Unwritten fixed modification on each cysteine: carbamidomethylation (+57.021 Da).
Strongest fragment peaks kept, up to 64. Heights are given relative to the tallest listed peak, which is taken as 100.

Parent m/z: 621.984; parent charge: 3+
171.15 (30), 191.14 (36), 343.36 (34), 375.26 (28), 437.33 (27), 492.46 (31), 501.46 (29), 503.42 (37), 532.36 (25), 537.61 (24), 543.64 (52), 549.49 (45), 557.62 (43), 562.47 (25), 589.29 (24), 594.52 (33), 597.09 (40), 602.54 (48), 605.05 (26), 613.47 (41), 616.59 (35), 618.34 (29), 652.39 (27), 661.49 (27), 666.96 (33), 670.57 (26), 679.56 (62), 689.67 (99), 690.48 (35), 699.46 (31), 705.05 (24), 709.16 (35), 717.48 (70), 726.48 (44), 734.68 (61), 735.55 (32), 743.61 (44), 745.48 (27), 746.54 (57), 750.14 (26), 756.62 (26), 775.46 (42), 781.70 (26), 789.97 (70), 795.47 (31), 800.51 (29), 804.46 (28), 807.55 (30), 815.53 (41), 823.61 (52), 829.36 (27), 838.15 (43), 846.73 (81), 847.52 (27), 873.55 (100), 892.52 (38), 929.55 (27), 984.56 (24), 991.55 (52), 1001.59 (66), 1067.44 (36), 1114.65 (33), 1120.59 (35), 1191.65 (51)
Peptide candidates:
* AFCQNELQGVDVKTVR, probability 0.99
Mods: only the fixed ones | Calculated monoisotopic mass: 1862.9309 Da | Share of listed intensity explained: 30% | Backbone bonds with an ion: 10 of 15 | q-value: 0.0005 | Protein: Xin actin-binding repeat-containing protein 1 (XIRP1, A0A6J0URV4)
Peak labels:
ion	m/z
y3 +TVR	375.26
y4 +K	503.42
y5 +V	602.54
y6 +D	717.48
y8 +GV	873.55
y8++	437.33
y9 +Q	1001.59
y9++	501.46
y10 +L	1114.65
y12++ +NE	679.56
y13++ +Q	743.61
y14++ +C	823.61
b8	991.55
b13++	745.48
y9-NH3	984.56
y12-H2O++	670.57
a2	191.14

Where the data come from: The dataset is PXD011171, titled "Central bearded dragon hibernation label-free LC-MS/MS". The sample was obtained from Pogona vitticeps. Enzyme used for proteolysis: trypsin. Instrument of acquisition: Orbitrap Fusion Lumos. Low-resolution MS/MS; allow 0.5 m/z on fragment masses.